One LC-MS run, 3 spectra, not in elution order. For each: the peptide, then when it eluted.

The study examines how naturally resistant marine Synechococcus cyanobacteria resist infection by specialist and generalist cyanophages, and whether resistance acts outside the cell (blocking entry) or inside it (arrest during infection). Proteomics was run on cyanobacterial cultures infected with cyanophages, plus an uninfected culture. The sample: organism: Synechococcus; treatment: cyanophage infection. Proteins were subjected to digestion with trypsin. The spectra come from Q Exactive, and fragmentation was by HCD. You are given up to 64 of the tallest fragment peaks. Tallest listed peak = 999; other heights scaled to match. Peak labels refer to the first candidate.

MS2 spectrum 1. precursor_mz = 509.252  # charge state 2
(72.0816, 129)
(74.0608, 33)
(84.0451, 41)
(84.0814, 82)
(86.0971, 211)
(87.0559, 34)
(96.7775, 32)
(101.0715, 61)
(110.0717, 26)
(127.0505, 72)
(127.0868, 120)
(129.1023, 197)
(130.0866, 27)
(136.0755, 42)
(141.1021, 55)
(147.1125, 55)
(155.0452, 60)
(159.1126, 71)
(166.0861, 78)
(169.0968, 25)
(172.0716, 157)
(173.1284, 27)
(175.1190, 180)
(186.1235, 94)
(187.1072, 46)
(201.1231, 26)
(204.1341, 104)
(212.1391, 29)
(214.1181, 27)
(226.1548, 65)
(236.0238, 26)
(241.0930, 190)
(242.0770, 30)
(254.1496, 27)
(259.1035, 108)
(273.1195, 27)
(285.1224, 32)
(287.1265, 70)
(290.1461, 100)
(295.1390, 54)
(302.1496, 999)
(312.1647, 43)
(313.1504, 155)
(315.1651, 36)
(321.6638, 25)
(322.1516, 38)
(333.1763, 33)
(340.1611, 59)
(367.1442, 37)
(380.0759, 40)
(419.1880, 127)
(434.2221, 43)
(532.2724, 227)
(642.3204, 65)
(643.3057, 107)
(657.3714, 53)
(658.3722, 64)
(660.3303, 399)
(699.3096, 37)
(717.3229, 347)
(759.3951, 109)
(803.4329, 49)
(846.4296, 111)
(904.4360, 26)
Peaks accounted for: 175.1190 -> y1 +R, 290.1461 -> y2 +D, 419.1880 -> y3 +E, 532.2724 -> y4 +L, 660.3303 -> y5 +Q, 759.3951 -> y6 +V, 846.4296 -> y7 +S, 172.0716 -> b2 +GN, 259.1035 -> b3 +S, 273.1195 -> y2-NH3, 642.3204 -> y5-H2O, 643.3057 -> y5-NH3, 321.6638 -> y5-H2O^2, 155.0452 -> b2-NH3, 241.0930 -> b3-H2O, 242.0770 -> b3-NH3, 340.1611 -> b4-H2O, 159.1126 -> SV-CO internal, 169.0968 -> SV-H2O internal, 187.1072 -> SV internal, 315.1651 -> SVQ internal, 72.0816 -> V immonium, 84.0451 -> E-H2O immonium, 86.0971 -> L/I immonium, 87.0559 -> N immonium, 101.0715 -> Q immonium
Potential peptides:
- GNSVQLEDR - almost certain, 99%
Recorded at 58.6 min

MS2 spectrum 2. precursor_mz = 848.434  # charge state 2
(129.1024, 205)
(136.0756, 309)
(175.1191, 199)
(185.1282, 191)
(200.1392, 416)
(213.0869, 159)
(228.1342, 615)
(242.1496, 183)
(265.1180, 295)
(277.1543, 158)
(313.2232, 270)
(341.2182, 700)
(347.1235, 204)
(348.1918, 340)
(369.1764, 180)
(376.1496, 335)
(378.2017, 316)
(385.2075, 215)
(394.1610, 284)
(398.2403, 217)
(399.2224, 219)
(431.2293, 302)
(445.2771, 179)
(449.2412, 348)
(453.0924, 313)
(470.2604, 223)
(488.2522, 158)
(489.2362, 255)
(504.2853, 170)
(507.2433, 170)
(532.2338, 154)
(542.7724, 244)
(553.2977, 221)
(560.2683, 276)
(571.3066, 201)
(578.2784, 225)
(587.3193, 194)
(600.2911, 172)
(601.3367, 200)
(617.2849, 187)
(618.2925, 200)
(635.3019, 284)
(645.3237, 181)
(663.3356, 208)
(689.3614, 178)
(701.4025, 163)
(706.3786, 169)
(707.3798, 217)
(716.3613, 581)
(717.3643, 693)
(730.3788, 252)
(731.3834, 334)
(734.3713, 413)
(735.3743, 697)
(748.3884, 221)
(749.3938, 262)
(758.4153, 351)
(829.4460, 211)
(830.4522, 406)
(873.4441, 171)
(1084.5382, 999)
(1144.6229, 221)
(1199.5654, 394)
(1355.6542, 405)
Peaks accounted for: 175.1191 -> y1 +R, 758.4153 -> y8, 873.4441 -> y9 +N[+0.9840], 1084.5382 -> y11 +PN, 542.7724 -> y11^2, 1199.5654 -> y12 +D, 600.2911 -> y12^2, 1355.6542 -> y14 +GV, 228.1342 -> b2 +NL, 341.2182 -> b3 +I, 398.2403 -> b4 +G, 200.1392 -> a2, 313.2232 -> a3, 242.1496 -> AVA internal, 369.1764 -> GVDP internal, 385.2075 -> IGVD internal
Potential peptides:
- NLIGVDPNN[+0.9840]GAVAVADR - almost certain, 98%
Recorded at 139.4 min

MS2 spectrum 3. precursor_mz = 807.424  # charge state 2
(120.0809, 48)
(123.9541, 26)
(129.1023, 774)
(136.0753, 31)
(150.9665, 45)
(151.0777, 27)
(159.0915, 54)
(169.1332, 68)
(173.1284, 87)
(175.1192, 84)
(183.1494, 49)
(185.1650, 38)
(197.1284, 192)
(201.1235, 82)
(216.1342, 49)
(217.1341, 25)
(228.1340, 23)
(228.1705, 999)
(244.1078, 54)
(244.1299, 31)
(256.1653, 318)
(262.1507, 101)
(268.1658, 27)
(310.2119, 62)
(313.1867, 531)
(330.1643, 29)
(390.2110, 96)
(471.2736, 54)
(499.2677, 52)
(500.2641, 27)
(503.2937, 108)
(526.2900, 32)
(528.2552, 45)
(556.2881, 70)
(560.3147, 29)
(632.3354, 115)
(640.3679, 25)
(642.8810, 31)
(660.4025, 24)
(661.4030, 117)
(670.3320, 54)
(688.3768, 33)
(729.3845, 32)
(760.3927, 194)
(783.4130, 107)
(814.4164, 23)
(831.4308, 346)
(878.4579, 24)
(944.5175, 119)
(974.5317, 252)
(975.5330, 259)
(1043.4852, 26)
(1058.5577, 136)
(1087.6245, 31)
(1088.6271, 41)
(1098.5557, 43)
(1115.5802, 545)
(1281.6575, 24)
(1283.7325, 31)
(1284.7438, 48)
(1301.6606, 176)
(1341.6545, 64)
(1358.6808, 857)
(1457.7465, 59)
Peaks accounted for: 175.1192 -> y1 +R, 262.1507 -> y2 +S, 390.2110 -> y3 +Q, 503.2937 -> y4 +L, 632.3354 -> y5 +E, 760.3927 -> y6 +Q, 831.4308 -> y7 +A, 944.5175 -> y8 +L, 1058.5577 -> y9 +N, 1115.5802 -> y10 +G, 1301.6606 -> y11 +W, 1358.6808 -> y12 +G, 1457.7465 -> y13 +V, 729.3845 -> y13^2, 256.1653 -> b2 +[+57.0215]-VV, 313.1867 -> b3 +G, 499.2677 -> b4 +W, 556.2881 -> b5 +G, 670.3320 -> b6 +N, 783.4130 -> b7 +L, 1098.5557 -> y10-NH3, 1341.6545 -> y12-NH3, 129.1023 -> a1, 228.1705 -> a2, 471.2736 -> a4, 228.1340 -> NL internal, 244.1078 -> GW internal, 159.0915 -> W immonium
Potential peptides:
- [+57.0215]-VVGWGNLAQELQSR - highly likely, 85%
- something unlisted - less likely, 15%
Recorded at 185.9 min